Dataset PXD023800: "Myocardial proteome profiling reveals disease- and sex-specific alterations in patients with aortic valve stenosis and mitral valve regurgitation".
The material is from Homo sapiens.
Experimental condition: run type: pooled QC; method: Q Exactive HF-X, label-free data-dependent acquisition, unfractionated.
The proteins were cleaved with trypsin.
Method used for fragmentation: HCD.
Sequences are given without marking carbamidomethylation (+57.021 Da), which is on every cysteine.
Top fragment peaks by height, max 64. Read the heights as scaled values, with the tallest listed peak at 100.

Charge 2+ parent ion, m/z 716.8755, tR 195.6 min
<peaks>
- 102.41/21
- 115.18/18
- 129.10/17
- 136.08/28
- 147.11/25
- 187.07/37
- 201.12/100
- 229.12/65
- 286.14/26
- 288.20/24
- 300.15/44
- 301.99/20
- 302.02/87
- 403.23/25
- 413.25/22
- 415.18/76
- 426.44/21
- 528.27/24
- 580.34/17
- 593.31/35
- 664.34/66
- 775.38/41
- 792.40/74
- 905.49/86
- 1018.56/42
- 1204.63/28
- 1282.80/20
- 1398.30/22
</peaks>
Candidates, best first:
- DLGELLQAW(+3.99)GAGAK	0.90
Elemental formula: C63H101N17O21
Error: +0.5 ppm
Backbone bonds with an ion: 9 of 13
Protein match: Coiled-coil domain-containing protein 22 (CCDC22, O60826)
Position in protein: 271-284
Organism: Homo sapiens
Precursor neutral mass: 1431.736 Da
Ions assigned:
<peaks>
- 102.41/21 = none
- 115.18/18 = none
- 129.10/17 = y1-H2O+
- 136.08/28 = none
- 147.11/25 = y1+
- 187.07/37 = int(GE)
- 201.12/100 = a2+
- 229.12/65 = b2+
- 286.14/26 = b3+
- 288.20/24 = none
- 300.15/44 = int(LGE)
- 301.99/20 = none
- 302.02/87 = none
- 403.23/25 = y5+
- 413.25/22 = none
- 415.18/76 = b4+
- 426.44/21 = none
- 528.27/24 = b5+
- 580.34/17 = none
- 593.31/35 = y6+
- 664.34/66 = y7+
- 775.38/41 = y8-NH3+
- 792.40/74 = y8+
- 905.49/86 = y9+
- 1018.56/42 = y10+
- 1204.63/28 = y12+
- 1282.80/20 = none
- 1398.30/22 = none
</peaks>